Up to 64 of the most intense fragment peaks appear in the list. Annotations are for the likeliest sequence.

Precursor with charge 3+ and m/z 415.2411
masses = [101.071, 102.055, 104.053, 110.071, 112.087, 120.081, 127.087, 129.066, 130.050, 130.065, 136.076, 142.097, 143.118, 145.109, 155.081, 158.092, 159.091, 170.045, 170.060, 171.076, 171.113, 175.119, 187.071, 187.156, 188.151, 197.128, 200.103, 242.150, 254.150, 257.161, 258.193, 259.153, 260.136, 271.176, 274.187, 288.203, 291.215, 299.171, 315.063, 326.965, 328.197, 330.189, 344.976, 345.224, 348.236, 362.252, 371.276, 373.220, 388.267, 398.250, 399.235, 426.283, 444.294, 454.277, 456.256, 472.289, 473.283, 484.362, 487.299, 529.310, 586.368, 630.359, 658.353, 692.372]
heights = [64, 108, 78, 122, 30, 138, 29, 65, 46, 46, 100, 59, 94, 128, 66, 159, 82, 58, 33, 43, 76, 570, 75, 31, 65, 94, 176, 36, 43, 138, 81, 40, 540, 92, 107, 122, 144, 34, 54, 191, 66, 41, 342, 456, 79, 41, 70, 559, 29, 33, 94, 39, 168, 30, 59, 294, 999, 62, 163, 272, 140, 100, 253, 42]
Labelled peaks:
  101.071 int. GA-28
  102.055 Imm-E
  112.087 Imm-R-17
  129.066 int. GA
  143.118 int. LG-28
  145.109 cleaved tag
  158.092 y1-17
  171.113 int. LG
  175.119 y1
  187.071 int. GE
  200.103 int. GAA
  242.150 int. LGA
  257.161 y2-17
  260.136 b1
  274.187 y2
  299.171 int. GAAV
  328.197 y3-17
  345.224 y3
  373.220 b2
  398.250 y4-18
  399.235 y4-17
  444.294 a3
  454.277 b3-18
  456.256 y5-17
  472.289 b3
  473.283 y5
  529.310 b4
  586.368 y6
  630.359 a5
  658.353 b5
Top candidate: (itraq4)-DLVGELGAAVR (confidence 0.99)
Chemical formula: C51[13C]3H94N15[15N]O17
Backbone bonds with an ion: 9 of 10
Protein: Tissue alpha-L-fucosidase (Fuca1, Q99LJ1)
Position in protein: 149-159
Precursor neutral mass: 1242.701 Da

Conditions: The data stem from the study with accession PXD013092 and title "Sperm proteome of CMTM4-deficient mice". organism=Mus musculus. Experimental condition: material: sperm; itraq mix: Cmtm4 knockout and wild type. Peptides were produced with trypsin as the protease. The instrument was Q Exactive.